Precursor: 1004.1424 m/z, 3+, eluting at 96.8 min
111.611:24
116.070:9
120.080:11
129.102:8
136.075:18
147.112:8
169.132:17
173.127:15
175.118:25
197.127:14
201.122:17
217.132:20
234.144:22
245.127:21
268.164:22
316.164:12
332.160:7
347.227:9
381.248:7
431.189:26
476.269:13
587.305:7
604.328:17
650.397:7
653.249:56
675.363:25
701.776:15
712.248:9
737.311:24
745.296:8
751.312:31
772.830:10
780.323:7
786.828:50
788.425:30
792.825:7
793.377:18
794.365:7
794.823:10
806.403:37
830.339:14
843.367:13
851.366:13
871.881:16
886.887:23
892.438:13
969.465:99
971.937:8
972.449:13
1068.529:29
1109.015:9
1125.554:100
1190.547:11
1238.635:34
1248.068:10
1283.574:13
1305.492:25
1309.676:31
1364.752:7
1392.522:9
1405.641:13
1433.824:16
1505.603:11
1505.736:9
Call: LSPFADYGEAHDSDPVALGVYMAQELSK
Posterior probability: 99%
Elemental formula: C134H200N32O45S
Precursor error: -0.4 ppm
Cleavages seen: 18 of 27
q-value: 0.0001
Neutral mass: 3009.405 Da
Order not shown by the fragments: L1-S2, P3-F4, G8-D14, P15-V16
Assignments: 147.112 = y_1 +K, 234.144 = y_2 +S, 347.227 = y_3 +L, 476.269 = y_4 +E, 604.328 = y_5 +Q, 675.363 = y_6 +A, 806.403 = y_7 +M, 969.465 = y_8 +Y, 1068.529 = y_9 +V, 1125.554 = y_10 +G, 1238.635 = y_11 +L, 1309.676 = y_12 +A, 1109.015 = y_21++, 1190.547 = y_22++ +Y, 1248.068 = y_23++ +D, 1283.574 = y_24++ +A, 1405.641 = y_26++ +PF, 201.122 = b_2 +LS, 794.365 = b_7, 1505.603 = b_14, 851.366 = b_16++ +PV, 886.887 = b_17++ +A, 971.937 = b_19++ +LG, 129.102 = y_1-H2O, 587.305 = y_5-NH3, 792.825 = b_15-H2O++, 173.127 = a_2, 169.132 = internal PV-CO, 197.127 = internal PV, 217.132 = internal PF-CO, 245.127 = internal PF, 268.164 = internal PVA, 316.164 = internal PFA, 332.160 = internal SPF, 381.248 = internal PVAL, 431.189 = internal PFAD, 120.080 = immonium F, 136.075 = immonium Y

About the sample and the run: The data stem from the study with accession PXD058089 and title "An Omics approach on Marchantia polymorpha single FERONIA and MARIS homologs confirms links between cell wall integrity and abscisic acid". In terms of species, the sample is from Marchantia polymorpha. The sample: run type: fraction series; material: thallus with rhizoids; pooled conditions: Tak-1, Tak-2, Mpfer-1, Mpmri-1; extract: strong cation exchange fractionation; fraction: SCX fraction 7. Enzymatic digestion was performed using trypsin. MS/MS on Q Exactive Plus, fragmentation by HCD.